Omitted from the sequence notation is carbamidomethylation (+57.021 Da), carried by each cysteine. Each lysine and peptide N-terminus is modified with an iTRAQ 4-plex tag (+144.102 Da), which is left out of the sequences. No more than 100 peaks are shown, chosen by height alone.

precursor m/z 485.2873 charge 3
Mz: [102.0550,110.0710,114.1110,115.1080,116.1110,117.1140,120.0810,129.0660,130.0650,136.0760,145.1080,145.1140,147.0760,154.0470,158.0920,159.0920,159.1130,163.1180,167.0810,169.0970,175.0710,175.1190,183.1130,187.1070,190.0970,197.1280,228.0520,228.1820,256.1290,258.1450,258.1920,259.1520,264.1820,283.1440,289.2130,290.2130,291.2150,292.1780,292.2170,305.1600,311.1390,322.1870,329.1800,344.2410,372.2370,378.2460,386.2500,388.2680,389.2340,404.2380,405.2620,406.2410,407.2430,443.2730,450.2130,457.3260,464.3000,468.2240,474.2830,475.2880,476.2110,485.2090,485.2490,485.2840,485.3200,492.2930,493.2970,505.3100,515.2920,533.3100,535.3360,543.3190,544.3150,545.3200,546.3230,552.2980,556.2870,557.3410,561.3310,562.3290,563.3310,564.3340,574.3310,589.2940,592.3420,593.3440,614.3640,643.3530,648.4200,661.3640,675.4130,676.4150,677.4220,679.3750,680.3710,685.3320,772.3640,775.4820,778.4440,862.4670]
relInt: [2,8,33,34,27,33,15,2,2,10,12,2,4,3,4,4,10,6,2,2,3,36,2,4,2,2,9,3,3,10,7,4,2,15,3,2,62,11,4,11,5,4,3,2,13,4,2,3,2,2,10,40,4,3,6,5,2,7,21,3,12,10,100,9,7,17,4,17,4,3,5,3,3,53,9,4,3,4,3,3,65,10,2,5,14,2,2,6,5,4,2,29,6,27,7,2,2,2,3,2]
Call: FLSAIVSSVDK
Conf.: 99%
Elemental formula: C61[13C]6H112N14[15N]2O19; Bond coverage: 10 of 10; Protein match: Ras GTPase-activating-like protein IQGAP1 (Iqgap1, Q9JKF1); Position in protein: 1145-1155; Taxon: Mus musculus
Identified fragments:
114.1110 tag reporter
115.1080 tag reporter
116.1110 tag reporter
117.1140 tag reporter
120.0810 immonium F
145.1080 whole tag
147.0760 int(SS-CO)
159.1130 int(VS-CO)
169.0970 int(VS-H2O)
175.0710 int(SS)
187.1070 int(VS)
264.1820 a1
291.2150 y1
292.1780 b1
292.2170 y1 isotope
405.2620 b2
406.2410 y2
407.2430 y2 isotope
464.3000 a3
474.2830 b3-H2O
475.2880 b3-H2O isotope
492.2930 b3
493.2970 b3 isotope
505.3100 y3
535.3360 a4
545.3200 b4-H2O
546.3230 b4-H2O isotope
563.3310 b4
564.3340 b4 isotope
574.3310 y4-H2O
592.3420 y4
593.3440 y4 isotope
648.4200 a5
661.3640 y5-H2O
676.4150 b5
677.4220 b5 isotope
679.3750 y5
775.4820 b6
778.4440 y6

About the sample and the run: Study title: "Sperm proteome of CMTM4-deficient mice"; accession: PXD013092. Material from Mus musculus was analysed. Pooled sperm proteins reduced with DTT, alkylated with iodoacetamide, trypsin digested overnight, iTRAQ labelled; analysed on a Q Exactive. Conditions of this sample: material: sperm; itraq mix: Cmtm4 knockout and wild type. The protein sample was treated with trypsin for digestion. Spectra were acquired on Q Exactive.